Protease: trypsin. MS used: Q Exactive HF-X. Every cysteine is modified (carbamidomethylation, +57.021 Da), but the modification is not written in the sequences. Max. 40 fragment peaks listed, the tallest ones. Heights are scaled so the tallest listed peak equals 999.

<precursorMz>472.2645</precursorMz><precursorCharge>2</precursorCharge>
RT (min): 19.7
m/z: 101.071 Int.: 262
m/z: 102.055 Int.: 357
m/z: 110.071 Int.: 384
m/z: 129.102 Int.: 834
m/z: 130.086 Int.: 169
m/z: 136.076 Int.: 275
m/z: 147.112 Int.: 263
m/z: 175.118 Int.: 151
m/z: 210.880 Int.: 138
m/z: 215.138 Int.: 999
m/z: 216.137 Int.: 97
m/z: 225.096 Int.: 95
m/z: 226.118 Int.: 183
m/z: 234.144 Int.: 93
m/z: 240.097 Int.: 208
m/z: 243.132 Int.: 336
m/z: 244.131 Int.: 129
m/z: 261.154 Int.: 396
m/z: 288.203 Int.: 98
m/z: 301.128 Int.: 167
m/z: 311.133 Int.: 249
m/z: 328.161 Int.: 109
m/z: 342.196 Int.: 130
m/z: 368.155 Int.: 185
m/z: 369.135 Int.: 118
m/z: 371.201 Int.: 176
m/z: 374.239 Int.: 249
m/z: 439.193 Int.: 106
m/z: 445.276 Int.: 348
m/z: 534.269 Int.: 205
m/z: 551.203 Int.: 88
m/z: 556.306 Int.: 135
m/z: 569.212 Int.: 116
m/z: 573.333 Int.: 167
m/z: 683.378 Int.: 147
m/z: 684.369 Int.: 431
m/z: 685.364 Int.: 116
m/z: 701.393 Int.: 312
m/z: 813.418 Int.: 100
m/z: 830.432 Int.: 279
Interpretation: LEQQALNK (prob. 99%)
Elemental formula: C40H70N12O14; Calculated monoisotopic mass: 942.5134 Da; Matched intensity: 64%
Fragment assignments: y1 (147.112), y2 (261.154), y3 (374.239), y4 (445.276), y5 (573.333), y6 (701.393), y7 (830.432), b2 (243.132), b6 (683.378), y1-H2O (129.102), y1-NH3 (130.086), y2-NH3 (244.131), y5-NH3 (556.306), y6-NH3 (684.369), y7-NH3 (813.418), a2 (215.138), int QQA (328.161), imm. Q (101.071), imm. E (102.055)